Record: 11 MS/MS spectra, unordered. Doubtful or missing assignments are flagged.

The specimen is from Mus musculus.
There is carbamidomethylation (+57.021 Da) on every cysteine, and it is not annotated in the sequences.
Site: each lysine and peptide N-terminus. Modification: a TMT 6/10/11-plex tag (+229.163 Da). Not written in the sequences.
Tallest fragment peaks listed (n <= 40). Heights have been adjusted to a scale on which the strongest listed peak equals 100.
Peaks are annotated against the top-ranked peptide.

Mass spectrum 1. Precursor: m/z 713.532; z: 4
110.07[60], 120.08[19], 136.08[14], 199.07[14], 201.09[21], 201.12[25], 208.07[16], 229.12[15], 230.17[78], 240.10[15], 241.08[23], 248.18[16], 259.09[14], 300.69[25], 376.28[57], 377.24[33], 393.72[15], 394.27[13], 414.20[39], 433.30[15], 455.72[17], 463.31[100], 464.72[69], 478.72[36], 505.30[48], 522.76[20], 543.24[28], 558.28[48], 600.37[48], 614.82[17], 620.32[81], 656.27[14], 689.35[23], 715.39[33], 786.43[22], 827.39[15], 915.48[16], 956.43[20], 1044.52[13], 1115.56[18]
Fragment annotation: 376.28 (y1), 463.31 (y2), 600.37 (y3), 300.69 (y3++), 715.39 (y4), 786.43 (y5), 393.72 (y5++), 915.48 (y6), 1044.52 (y7), 522.76 (y7++), 1115.56 (y8), 558.28 (y8++), 614.82 (y9++), 377.24 (b1), 505.30 (b2), 620.32 (b3), 689.35 (b4-H3PO4), 201.09 (int. AE), 201.12 (int. DI-CO), 229.12 (int. DI), 241.08 (int. EE-H2O), 259.09 (int. EE), 110.07 (H immonium), 120.08 (F immonium), 230.17 (whole tag)
Plausible peptides:
1. FQDS[Phospho]S[Phospho]S[Phospho]EEEDIAEEADHSK, 99%
Share of listed intensity explained: 72%; Stretches of unproven order: S4-D10

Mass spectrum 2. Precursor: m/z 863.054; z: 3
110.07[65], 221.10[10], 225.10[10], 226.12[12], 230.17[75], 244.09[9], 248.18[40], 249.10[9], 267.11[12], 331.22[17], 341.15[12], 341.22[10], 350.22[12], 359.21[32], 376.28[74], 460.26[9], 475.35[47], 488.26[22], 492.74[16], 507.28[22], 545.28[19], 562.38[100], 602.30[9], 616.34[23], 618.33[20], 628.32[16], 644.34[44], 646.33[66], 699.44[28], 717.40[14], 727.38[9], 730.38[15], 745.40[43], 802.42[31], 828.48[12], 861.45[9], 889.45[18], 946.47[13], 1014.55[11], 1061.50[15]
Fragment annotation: 376.28 (y1), 475.35 (y2), 562.38 (y3), 699.44 (y4), 350.22 (y4++), 828.48 (y5), 1014.55 (y7), 359.21 (b1), 488.26 (b2), 545.28 (b3), 646.33 (b4), 745.40 (b5), 802.42 (b6), 889.45 (b7), 946.47 (b8), 1061.50 (b9), 341.22 (y4-H2O++), 628.32 (b4-H2O), 727.38 (b5-H2O), 331.22 (a1), 460.26 (a2), 618.33 (a4), 717.40 (a5), 861.45 (a7), 225.10 (int. HS), 249.10 (int. EH-H2O), 267.11 (int. EH), 110.07 (H immonium), 230.17 (whole tag)
Plausible peptides:
1. EEGTVGSGDSS[Phospho]EEGEEHSVK, 55%
2. EEGTVGSGDS[Phospho]SEEGEEHSVK, 45%
Positional isomers that this scan does not fully resolve.

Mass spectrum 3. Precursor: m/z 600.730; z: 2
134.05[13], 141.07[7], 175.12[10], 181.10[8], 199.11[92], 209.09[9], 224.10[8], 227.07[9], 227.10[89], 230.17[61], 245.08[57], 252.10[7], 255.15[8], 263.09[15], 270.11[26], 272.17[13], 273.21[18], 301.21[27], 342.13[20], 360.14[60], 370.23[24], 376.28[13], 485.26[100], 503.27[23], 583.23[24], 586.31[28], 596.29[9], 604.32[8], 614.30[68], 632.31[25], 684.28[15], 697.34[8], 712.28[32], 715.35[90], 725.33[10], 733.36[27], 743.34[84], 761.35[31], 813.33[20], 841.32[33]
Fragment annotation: 134.05 (y1), 263.09 (y2), 360.14 (y3), 301.21 (b1), 583.23 (b3), 712.28 (b4), 841.32 (b5), 245.08 (y2-H2O), 342.13 (y3-H2O), 370.23 (b2-H3PO4), 485.26 (b3-H3PO4), 614.30 (b4-H3PO4), 743.34 (b5-H3PO4), 273.21 (a1), 684.28 (a4), 813.33 (a5), 199.11 (int. EP-CO), 209.09 (int. EP-H2O), 227.10 (int. EP), 230.17 (whole tag)
Plausible peptides:
1. AS[Phospho]DEEPED, 99%
Share of listed intensity explained: 70%; Stretches of unproven order: S2-D3

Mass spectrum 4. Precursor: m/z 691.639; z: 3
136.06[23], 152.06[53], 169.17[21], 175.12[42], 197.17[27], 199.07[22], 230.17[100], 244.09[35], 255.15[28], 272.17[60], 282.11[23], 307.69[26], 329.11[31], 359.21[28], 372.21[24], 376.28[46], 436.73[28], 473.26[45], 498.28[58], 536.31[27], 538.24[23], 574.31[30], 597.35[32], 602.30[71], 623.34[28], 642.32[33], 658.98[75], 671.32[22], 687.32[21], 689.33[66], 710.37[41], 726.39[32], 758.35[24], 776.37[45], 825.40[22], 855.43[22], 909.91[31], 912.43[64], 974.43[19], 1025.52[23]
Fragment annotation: 175.12 (y1), 272.17 (y2), 307.69 (y5++), 372.21 (y6++), 436.73 (y7++), 359.21 (b1), 473.26 (b2), 602.30 (b3), 689.33 (b4), 776.37 (b5), 255.15 (y2-NH3), 498.28 (y4-NH3), 597.35 (y5-NH3), 726.39 (y6-NH3), 855.43 (y7-NH3), 687.32 (y12-H3PO4++), 671.32 (b4-H2O), 758.35 (b5-H2O), 974.43 (b7-H3PO4), 574.31 (a3), 658.98 (p-H3PO4+++), 244.09 (int. NE), 230.17 (whole tag)
Plausible peptides:
1. ENESSES[Phospho]EEEVSRPR, 90%
2. ENESS[Phospho]ESEEEVSRPR, 5%
Positional isomers that this scan does not fully resolve.
Share of listed intensity explained: 63%; Stretches of unproven order: E6-E8, V11-R13

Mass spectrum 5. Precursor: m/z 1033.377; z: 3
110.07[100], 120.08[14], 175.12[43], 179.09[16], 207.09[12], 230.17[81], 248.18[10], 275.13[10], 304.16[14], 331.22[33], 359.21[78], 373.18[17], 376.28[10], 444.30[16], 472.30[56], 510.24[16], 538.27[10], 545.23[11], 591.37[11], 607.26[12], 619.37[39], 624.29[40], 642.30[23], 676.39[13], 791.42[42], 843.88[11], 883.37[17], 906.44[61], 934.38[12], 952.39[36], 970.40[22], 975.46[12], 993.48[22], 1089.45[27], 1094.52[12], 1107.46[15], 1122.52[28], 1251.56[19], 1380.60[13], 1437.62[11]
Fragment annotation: no assignments
Plausible peptides: no confident match

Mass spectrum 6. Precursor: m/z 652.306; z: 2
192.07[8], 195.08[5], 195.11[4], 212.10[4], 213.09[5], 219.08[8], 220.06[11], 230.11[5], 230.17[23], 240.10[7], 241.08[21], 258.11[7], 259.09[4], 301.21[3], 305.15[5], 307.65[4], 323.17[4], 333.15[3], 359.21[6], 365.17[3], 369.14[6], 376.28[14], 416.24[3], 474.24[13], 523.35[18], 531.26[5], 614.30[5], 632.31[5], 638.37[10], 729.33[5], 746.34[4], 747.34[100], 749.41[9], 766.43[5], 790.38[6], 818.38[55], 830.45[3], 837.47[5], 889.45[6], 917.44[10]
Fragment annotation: 376.28 (y1), 359.21 (b1), 416.24 (b2), 531.26 (b3), 729.33 (b5-H3PO4), 230.17 (whole tag)
Plausible peptides:
1. EGDES[Phospho]TK, 70%
2. EGDEST[Phospho]K, 20%
Positional isomers that this scan does not fully resolve.

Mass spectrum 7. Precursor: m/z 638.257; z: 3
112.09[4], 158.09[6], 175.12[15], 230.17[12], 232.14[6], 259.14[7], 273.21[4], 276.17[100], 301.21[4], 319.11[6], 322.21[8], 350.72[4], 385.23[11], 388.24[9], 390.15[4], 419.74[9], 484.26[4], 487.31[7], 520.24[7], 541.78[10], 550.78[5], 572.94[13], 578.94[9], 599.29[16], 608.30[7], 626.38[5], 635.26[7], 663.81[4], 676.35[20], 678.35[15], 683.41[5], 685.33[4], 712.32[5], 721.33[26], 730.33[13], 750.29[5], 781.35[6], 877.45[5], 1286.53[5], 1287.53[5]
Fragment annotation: 175.12 (y1), 276.17 (y2), 520.24 (y4), 635.26 (y5), 750.29 (y6), 301.21 (b1), 388.24 (b2), 487.31 (b3), 322.21 (b4++), 350.72 (b5++), 158.09 (y1-NH3), 259.14 (y2-NH3), 626.38 (b4-NH3), 683.41 (b5-NH3), 385.23 (b6-H3PO4++), 273.21 (a1), 112.09 (R-NH3 immonium), 230.17 (whole tag)
Plausible peptides:
1. ASVRGS[Phospho]S[Phospho]EDDEDTR, 99%
Share of listed intensity explained: 53%; Stretches of unproven order: S6-E8, E11-D12

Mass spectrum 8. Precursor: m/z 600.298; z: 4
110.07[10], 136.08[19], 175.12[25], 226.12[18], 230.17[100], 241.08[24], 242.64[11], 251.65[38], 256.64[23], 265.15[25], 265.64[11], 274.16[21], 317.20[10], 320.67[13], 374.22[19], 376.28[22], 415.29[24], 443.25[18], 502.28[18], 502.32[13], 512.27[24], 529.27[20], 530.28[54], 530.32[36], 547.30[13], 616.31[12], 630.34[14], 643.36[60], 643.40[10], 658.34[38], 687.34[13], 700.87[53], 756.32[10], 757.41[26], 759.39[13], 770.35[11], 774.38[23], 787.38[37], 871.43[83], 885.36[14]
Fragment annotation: 175.12 (y1), 529.27 (y4), 616.31 (y5), 687.34 (y6), 774.38 (y7), 871.43 (y8), 643.36 (y10++), 700.87 (y11++), 757.41 (y12++), 317.20 (b1), 374.22 (b2), 756.32 (b5), 885.36 (b6), 443.25 (b3-H3PO4), 530.28 (b4-H3PO4), 658.34 (b5-H3PO4), 787.38 (b6-H3PO4), 226.12 (int. PQ), 415.29 (int. GK), 530.32 (int. DGK), 643.40 (int. LDGK), 230.17 (whole tag)
Plausible peptides:
1. SGS[Phospho]SQELDGKPSASPQER, 75%
2. SGSS[Phospho]QELDGKPSASPQER, 20%
Positional isomers that this scan does not fully resolve.

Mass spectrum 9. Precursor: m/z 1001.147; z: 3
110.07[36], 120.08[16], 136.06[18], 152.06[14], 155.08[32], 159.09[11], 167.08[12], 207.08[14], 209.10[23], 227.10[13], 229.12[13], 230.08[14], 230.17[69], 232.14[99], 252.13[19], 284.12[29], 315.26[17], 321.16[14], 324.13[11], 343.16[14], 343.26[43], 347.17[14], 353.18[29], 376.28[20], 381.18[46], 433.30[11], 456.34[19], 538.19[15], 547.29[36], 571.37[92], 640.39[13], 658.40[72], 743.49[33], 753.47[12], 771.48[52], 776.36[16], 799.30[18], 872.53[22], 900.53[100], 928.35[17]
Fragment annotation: no assignments
Plausible peptides: unidentified

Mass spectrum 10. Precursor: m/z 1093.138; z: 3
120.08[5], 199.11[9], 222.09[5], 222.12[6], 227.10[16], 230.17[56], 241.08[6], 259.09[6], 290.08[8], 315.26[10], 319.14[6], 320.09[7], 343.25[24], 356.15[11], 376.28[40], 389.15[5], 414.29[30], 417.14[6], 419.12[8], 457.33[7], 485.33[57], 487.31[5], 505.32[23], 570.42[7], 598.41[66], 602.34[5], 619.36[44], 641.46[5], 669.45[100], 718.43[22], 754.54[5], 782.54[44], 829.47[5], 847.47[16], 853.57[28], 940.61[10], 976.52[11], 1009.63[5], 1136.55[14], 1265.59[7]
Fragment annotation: no assignments
Plausible peptides: no confident match

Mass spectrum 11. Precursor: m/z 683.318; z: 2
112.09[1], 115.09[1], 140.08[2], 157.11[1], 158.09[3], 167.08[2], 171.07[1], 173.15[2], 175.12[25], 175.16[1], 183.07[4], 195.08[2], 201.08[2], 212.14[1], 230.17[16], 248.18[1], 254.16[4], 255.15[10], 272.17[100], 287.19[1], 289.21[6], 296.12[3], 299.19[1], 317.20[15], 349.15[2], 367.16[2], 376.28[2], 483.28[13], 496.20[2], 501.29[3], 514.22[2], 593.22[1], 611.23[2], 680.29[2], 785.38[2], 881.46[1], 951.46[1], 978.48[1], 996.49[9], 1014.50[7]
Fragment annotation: 175.12 (y1), 272.17 (y2), 785.38 (y7), 317.20 (b1), 157.11 (y1-H2O), 158.09 (y1-NH3), 254.16 (y2-H2O), 255.15 (y2-NH3), 951.46 (y9-H3PO4), 483.28 (b3-H3PO4), 881.46 (b7-H3PO4), 996.49 (b8-H3PO4), 289.21 (a1), 514.22 (int. PTAED), 112.09 (R-NH3 immonium), 230.17 (whole tag)
Plausible peptides:
1. SPS[Phospho]PTAEDPR, 90%
Share of listed intensity explained: 80%; Stretches of unproven order: P2-S3, P4-D8